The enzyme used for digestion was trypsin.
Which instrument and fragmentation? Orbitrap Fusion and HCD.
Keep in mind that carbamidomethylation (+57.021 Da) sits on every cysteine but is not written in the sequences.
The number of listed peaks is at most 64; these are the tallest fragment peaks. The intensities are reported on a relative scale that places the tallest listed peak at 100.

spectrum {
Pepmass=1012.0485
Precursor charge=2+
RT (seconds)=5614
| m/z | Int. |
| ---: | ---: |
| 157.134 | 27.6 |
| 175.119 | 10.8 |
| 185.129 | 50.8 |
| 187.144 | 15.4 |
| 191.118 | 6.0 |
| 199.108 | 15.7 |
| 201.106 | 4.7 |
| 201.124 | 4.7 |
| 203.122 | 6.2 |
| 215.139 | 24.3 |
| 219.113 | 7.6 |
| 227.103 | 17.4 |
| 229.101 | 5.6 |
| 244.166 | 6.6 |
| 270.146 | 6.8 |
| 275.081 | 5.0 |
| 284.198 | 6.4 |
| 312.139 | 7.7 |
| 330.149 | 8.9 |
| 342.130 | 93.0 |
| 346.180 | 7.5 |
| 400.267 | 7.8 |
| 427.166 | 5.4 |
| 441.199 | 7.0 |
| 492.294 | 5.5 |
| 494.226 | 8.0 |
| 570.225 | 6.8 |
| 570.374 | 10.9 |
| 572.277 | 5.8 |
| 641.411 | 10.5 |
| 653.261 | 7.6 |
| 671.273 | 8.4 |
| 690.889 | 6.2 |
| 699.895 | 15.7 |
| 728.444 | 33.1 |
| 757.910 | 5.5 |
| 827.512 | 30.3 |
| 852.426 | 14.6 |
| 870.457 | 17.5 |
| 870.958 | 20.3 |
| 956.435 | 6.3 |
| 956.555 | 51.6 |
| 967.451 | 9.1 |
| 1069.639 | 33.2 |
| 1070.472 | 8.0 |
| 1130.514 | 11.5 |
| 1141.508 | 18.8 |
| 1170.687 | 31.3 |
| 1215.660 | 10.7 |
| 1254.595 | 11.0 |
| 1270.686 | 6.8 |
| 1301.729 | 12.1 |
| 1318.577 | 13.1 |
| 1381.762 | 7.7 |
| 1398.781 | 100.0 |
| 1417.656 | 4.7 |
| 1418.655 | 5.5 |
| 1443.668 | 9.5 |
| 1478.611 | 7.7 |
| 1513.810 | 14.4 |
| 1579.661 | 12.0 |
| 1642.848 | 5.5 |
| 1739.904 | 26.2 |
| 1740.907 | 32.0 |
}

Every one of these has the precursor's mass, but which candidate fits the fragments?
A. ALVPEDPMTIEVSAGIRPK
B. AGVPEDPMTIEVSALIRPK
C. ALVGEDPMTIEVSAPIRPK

A
The number of matched b and y ions is 18 for A, 2 for B and 6 for C.

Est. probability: 0.99
Peak annotations:
157.134,a(2)
185.129,b(2)
187.144,TI-CO internal
199.108,PE-CO internal
201.106,PM-CO internal
215.139,TI internal
227.103,PE internal
229.101,PM internal
244.166,y(2)
284.198,b(3)
312.139,PMT-H2O internal
330.149,PMT internal
342.130,PED internal
346.180,MTI internal
400.267,y(3)
441.199,VPED internal
570.225,PEDPM internal
570.374,y(5)
572.277,PMTIE internal
641.411,y(6)
671.273,PEDPMT internal
690.889,y(13)-H2O++
699.895,y(13)++
728.444,y(7)
827.512,y(8)
870.457,y(16)++
870.958,y(16)++ isotope
956.555,y(9)
1069.639,y(10)
1170.687,y(11)
1301.729,y(12)
1381.762,y(13)-NH3
1398.781,y(13)
1513.810,y(14)
1642.848,y(15)
1739.904,y(16)
1740.907,y(16) isotope